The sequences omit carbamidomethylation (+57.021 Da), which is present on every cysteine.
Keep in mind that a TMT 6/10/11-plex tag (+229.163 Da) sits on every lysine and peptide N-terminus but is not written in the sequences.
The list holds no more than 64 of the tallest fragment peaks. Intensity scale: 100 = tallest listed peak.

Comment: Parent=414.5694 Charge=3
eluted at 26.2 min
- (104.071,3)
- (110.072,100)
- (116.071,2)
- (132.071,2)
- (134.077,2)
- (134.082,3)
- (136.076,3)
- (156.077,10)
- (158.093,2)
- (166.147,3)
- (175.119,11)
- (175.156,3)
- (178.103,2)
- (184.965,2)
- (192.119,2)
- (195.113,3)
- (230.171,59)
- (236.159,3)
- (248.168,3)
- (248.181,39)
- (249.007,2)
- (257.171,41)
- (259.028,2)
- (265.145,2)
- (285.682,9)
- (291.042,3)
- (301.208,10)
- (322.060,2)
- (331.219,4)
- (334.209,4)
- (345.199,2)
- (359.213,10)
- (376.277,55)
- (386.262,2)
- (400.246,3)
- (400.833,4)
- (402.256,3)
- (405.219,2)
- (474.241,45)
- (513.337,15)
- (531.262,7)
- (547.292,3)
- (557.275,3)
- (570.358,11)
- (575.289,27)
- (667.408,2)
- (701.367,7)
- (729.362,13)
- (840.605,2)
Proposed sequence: EDTPGHK 0.99
Elemental formula: C48[13C]8H90N12[15N]2O17
Calculated monoisotopic mass: 1240.6817 Da
Precursor error: +3.7 ppm
Explained intensity: 74%
Bonds covered: 6 of 6
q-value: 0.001
From protein: Filaggrin-2 (FLG2, Q5D862)
Precursor neutral mass: 1240.686 Da
Residues whose order the peaks leave open: none
Peak assignments:
- (104.071,3) [unassigned]
- (110.072,100) [imm(H)]
- (116.071,2) [unassigned]
- (132.071,2) [unassigned]
- (134.077,2) [unassigned]
- (134.082,3) [unassigned]
- (136.076,3) [unassigned]
- (156.077,10) [unassigned]
- (158.093,2) [unassigned]
- (166.147,3) [unassigned]
- (175.119,11) [unassigned]
- (175.156,3) [unassigned]
- (178.103,2) [unassigned]
- (184.965,2) [unassigned]
- (192.119,2) [unassigned]
- (195.113,3) [unassigned]
- (230.171,59) [intact tag]
- (236.159,3) [unassigned]
- (248.168,3) [unassigned]
- (248.181,39) [unassigned]
- (249.007,2) [unassigned]
- (257.171,41) [y2++]
- (259.028,2) [unassigned]
- (265.145,2) [unassigned]
- (285.682,9) [y3++]
- (291.042,3) [unassigned]
- (301.208,10) [unassigned]
- (322.060,2) [unassigned]
- (331.219,4) [a1+]
- (334.209,4) [y4++]
- (345.199,2) [unassigned]
- (359.213,10) [b1+]
- (376.277,55) [y1+]
- (386.262,2) [unassigned]
- (400.246,3) [unassigned]
- (400.833,4) [unassigned]
- (402.256,3) [unassigned]
- (405.219,2) [unassigned]
- (474.241,45) [b2+]
- (513.337,15) [y2+]
- (531.262,7) [unassigned]
- (547.292,3) [a3+]
- (557.275,3) [b3-H2O+]
- (570.358,11) [y3+]
- (575.289,27) [b3+]
- (667.408,2) [y4+]
- (701.367,7) [a5+]
- (729.362,13) [b5+]
- (840.605,2) [unassigned]

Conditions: Organism(s): Mus musculus. Islet lysates blocked with MMTS, palmitoylated proteins captured on thiopropyl-sepharose with hydroxylamine cleavage (acyl-RAC), trypsin digested, TMT10plex labelled, nano-LC-MS/MS on Q Exactive HF. Recorded for this sample: material: pancreatic islets; extract: acyl-RAC palmitoylated protein enrichment. For digestion, trypsin was used. Acquisition instrument: Q Exactive HF.